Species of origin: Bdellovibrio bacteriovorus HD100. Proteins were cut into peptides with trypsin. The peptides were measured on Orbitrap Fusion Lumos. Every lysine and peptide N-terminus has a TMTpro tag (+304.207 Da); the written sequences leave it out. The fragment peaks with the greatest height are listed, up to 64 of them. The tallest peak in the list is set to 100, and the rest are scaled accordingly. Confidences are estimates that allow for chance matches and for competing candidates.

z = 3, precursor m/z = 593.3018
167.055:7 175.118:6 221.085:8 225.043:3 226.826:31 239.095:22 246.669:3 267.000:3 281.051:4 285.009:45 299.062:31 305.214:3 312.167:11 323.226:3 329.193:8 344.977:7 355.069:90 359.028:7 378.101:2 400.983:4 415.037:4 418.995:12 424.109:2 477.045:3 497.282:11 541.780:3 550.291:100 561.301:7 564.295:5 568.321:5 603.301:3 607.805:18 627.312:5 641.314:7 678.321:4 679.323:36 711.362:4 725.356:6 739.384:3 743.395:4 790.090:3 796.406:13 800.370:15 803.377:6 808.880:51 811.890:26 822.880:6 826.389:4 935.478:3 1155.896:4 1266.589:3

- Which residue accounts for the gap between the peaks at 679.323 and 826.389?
  The interval measures 147.066 and matches phenylalanine (F), residue mass 147.068.

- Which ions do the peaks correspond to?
  175.118 is y1 +R, 329.193 is y3 +PG, 497.282 is y5 +PA, 568.321 is y6 +A, 739.384 is y8 +GN, 796.406 is y9 +G, 550.291 is y11^2 +FR, 607.805 is y12^2 +D, 564.295 is b3 +GSD, 679.323 is b4 +D, 826.389 is b5 +F, 641.314 is b10^2, 725.356 is b12^2 +PA, 312.167 is y3-NH3, 935.478 is y10-NH3, 541.780 is y11-NH3^2, 305.214 is cleaved tag

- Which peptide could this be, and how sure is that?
  GSDDFRGGNAPAPGR
Confidence in the match: 99%

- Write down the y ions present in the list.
  y1, y3, y5, y6, y8, y9, y11 and y12.

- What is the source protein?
  Putative secreted nuclease (Bd3507, Q6MHN3), residues 121 to 135.

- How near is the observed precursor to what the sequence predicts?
  Since the calculated m/z is 593.3015, the error works out to +0.4 ppm.

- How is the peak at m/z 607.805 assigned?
  The m/z 607.805 peak is y12^2, meaning the last 12 residues (DFRGGNAPAPGR), charge 2+.